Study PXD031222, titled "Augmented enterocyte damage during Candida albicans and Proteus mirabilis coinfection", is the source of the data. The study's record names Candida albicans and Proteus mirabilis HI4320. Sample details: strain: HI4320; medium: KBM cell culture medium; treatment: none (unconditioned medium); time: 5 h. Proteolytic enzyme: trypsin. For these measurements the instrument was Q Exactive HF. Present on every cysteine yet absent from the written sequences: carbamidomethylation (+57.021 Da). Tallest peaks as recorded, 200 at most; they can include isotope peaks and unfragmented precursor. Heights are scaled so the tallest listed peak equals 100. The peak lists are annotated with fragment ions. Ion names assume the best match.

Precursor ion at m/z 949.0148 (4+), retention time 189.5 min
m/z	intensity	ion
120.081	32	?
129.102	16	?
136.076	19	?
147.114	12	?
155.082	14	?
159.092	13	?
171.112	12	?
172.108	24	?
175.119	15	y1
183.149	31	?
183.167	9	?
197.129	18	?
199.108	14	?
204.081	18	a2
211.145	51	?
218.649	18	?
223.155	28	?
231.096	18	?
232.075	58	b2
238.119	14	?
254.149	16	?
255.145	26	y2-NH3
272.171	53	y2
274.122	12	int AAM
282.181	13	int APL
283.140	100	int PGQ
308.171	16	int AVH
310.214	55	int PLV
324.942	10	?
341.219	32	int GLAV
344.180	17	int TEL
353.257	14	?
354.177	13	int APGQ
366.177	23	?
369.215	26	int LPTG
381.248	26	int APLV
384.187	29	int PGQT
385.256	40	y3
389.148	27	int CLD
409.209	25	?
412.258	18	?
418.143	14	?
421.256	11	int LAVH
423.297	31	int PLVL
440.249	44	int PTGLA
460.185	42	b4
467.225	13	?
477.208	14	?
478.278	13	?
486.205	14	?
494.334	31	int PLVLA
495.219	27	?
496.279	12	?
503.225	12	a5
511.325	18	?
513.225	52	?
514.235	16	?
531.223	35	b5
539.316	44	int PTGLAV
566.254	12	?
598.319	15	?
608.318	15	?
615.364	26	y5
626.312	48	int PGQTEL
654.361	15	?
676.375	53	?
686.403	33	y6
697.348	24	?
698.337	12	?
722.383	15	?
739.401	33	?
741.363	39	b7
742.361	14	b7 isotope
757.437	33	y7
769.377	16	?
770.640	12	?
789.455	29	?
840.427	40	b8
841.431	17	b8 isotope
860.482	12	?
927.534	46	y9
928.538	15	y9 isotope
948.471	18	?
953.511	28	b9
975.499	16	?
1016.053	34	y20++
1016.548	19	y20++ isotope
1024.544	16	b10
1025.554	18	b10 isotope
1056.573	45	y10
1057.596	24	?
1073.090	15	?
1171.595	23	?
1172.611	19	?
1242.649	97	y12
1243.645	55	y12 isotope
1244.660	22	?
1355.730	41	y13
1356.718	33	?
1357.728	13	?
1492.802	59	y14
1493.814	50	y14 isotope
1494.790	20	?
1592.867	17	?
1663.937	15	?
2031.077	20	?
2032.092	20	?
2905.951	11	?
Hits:
#1 ACLDAPLVLAPGQTELLPTGLAVHIADEGLAAMVLPR, probability 99%
Formula: C169H282N44O50S2; Matched intensity: 57%; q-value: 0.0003; Stretches of unproven order: A1-C2, L3-D4, P6-L7, P11-L17, P18-V23, A26-D27, G29-L30, M33-V34